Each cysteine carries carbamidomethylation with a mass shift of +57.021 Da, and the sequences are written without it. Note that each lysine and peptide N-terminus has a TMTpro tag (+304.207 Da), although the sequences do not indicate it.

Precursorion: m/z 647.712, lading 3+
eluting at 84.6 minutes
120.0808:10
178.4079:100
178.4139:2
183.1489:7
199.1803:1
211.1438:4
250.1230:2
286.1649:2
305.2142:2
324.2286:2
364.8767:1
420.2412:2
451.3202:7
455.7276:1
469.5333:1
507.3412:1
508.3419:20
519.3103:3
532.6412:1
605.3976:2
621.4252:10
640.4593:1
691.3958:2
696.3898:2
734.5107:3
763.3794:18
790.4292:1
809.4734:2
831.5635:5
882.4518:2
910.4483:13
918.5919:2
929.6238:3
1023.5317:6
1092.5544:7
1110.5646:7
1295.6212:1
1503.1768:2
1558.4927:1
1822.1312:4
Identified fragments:
m/z 451.3202: y1+ +K
m/z 508.3419: y2+ +G
m/z 621.4252: y3+ +L
m/z 734.5107: y4+ +L
m/z 831.5635: y5+ +P
m/z 918.5919: y6+ +S
m/z 420.2412: b1+ +D
m/z 519.3103: b2+ +V
m/z 763.3794: b4+ +ED
m/z 910.4483: b5+ +F
m/z 1023.5317: b6+ +L
m/z 1110.5646: b7+ +S
m/z 507.3412: y7-H2O++
m/z 1092.5544: b7-H2O+
m/z 882.4518: a5+
m/z 183.1489: internal PL-CO
m/z 211.1438: internal PL
m/z 324.2286: internal PLL
m/z 120.0808: Imm-F
m/z 305.2142: whole tag
Shortlist: {"DVEDFLSPLLGK": "99%"}
Chemical formula: C77[13C]14H147N15[15N]4O26 | Matched intensity: 50% | Cleavages seen: 10 of 11 | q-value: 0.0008 | Source protein: Large ribosomal subunit protein mL49 (MRPL49, Q13405) | Taxon: Homo sapiens

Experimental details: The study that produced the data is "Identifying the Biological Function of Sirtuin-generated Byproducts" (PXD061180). Biological source: Homo sapiens. The protease here was trypsin. Mass spectrometer: Orbitrap Fusion Lumos. Fragmentation method: HCD.